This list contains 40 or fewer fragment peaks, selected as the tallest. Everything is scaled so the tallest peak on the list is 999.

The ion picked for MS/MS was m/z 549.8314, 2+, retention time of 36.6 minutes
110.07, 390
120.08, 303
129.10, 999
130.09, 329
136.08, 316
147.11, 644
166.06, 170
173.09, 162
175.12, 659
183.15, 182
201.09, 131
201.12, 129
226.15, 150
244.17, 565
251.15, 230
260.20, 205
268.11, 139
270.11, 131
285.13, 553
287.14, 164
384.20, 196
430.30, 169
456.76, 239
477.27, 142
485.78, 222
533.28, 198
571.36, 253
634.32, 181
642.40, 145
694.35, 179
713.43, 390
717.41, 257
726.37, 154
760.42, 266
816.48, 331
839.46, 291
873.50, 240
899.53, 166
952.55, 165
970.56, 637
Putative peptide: KPLNTDGLLK
Match probability: 0.99
Calculated monoisotopic mass: 1097.6445 Da | Precursor error: +3.4 ppm | Share of listed intensity explained: 38% | Taxon: Zalophus californianus | Order not shown by the fragments: N4-D6, G7-L8
Explained peaks:
110.07, 390 unknown
120.08, 303 unknown
129.10, 999 y1-H2O
130.09, 329 y1-NH3
136.08, 316 unknown
147.11, 644 y1
166.06, 170 unknown
173.09, 162 unknown
175.12, 659 unknown
183.15, 182 unknown
201.09, 131 unknown
201.12, 129 unknown
226.15, 150 b2
244.17, 565 unknown
251.15, 230 unknown
260.20, 205 y2
268.11, 139 unknown
270.11, 131 unknown
285.13, 553 unknown
287.14, 164 unknown
384.20, 196 unknown
430.30, 169 y4
456.76, 239 unknown
477.27, 142 unknown
485.78, 222 y9^2
533.28, 198 unknown
571.36, 253 unknown
634.32, 181 unknown
642.40, 145 unknown
694.35, 179 unknown
713.43, 390 unknown
717.41, 257 unknown
726.37, 154 unknown
760.42, 266 y7
816.48, 331 unknown
839.46, 291 b8
873.50, 240 y8
899.53, 166 unknown
952.55, 165 b9
970.56, 637 y9

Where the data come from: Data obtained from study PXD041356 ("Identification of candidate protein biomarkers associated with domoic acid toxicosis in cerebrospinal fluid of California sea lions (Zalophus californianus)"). The sample is from Zalophus californianus. Sample details: material: cerebrospinal fluid; setting: stranded animals in rehabilitation, collected post-mortem. Proteolysis: trypsin. Tandem mass spectra were obtained on Orbitrap Fusion Lumos.